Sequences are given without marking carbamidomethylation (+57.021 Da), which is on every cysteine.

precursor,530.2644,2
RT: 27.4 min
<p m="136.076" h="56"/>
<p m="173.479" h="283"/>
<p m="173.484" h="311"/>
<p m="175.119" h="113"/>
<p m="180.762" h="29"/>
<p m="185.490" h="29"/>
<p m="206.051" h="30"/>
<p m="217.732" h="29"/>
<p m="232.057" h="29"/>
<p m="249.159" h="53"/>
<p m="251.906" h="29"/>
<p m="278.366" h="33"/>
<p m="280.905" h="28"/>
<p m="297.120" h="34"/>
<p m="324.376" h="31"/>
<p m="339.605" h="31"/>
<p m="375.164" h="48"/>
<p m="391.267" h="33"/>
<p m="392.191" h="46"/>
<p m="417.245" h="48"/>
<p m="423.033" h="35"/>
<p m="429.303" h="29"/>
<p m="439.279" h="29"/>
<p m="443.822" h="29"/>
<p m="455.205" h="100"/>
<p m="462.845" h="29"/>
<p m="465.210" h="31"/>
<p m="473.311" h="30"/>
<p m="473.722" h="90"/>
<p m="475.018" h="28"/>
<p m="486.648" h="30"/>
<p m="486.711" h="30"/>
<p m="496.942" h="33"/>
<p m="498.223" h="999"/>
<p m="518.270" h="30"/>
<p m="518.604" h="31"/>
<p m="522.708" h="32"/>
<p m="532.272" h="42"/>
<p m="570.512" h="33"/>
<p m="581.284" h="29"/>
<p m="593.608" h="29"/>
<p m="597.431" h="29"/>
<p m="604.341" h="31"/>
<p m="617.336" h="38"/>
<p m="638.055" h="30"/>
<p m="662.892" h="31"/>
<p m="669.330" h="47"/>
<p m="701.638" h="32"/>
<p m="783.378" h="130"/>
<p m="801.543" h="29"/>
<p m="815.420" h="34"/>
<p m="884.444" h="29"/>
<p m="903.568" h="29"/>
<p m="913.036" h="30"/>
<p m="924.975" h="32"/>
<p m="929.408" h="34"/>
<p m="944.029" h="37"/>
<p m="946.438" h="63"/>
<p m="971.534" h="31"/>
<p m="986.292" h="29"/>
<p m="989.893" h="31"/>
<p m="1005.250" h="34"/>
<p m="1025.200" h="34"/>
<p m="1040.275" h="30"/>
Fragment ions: 175.12: y1 +R | 417.25: y3 +LE | 532.27: y4 +D | 669.33: y5 +H | 783.38: y6 +N | 392.19: y6++ | 946.44: y7 +Y | 473.72: y7++ | 929.41: y7-NH3 | 465.21: y7-NH3++ | 249.16: a2 | 136.08: Y immonium
Assignment: IYNHDLER
Probability correct: 99%
Modified residues: none
Formula: C46H70N14O15
Calculated mass: 1058.5145 Da
Precursor mass error: -0.2 ppm
Bonds covered: 6 of 7
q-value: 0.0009
Protein's organism: Chlamydomonas reinhardtii
Precursor neutral mass: 1058.514 Da

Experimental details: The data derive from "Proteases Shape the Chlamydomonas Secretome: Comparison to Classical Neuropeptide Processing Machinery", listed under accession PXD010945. The biological source of the sample is Chlamydomonas reinhardtii. Recorded for this sample: material: soluble secretome of mating gametes; extract: SDS-PAGE gel slice, tryptic digest. Protein digestion was performed with trypsin. MS instrument: Orbitrap Fusion | fragmentation: HCD.